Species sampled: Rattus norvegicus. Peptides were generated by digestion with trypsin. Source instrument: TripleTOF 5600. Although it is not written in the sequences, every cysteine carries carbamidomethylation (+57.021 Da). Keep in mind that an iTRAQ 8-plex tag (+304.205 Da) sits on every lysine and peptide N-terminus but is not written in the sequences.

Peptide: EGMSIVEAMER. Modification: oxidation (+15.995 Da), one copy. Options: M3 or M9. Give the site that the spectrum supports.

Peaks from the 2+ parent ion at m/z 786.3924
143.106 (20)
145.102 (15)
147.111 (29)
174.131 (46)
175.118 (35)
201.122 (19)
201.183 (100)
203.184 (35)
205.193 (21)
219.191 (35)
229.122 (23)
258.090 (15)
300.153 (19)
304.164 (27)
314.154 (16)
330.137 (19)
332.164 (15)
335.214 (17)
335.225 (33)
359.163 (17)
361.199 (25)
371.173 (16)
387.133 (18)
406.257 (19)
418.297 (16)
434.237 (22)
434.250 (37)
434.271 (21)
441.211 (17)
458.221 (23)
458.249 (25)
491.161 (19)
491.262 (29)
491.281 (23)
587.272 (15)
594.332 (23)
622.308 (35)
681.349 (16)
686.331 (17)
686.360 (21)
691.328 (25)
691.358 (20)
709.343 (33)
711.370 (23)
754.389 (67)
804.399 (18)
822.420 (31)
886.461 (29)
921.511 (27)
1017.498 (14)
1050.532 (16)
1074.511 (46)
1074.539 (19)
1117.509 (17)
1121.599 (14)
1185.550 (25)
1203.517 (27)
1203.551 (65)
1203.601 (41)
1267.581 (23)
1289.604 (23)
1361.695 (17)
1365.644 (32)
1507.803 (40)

The observation of b3 at 622.308, b4 at 709.343 and b5 at 822.420 is consistent with M9 and inconsistent with M3. EGMSIVEAM[+15.9949]ER, with M9 as the site.

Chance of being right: 0.99
Ions assigned:
  175.118 y1
  300.153 int(VEA)
  304.164 y2
  314.154 int(MSI-H2O)
  332.164 int(MSI)
  406.257 a1
  434.250 b1
  491.281 b2
  587.272 y5-CH4SO
  594.332 a3
  622.308 b3
  681.349 a4
  691.328 b4-H2O
  709.343 b4
  754.389 parent-CH4SO++
  822.420 b5
  886.461 y8-CH4SO
  921.511 b6
  1017.498 y9-CH4SO
  1050.532 b7
  1074.511 y10-CH4SO
  1121.599 b8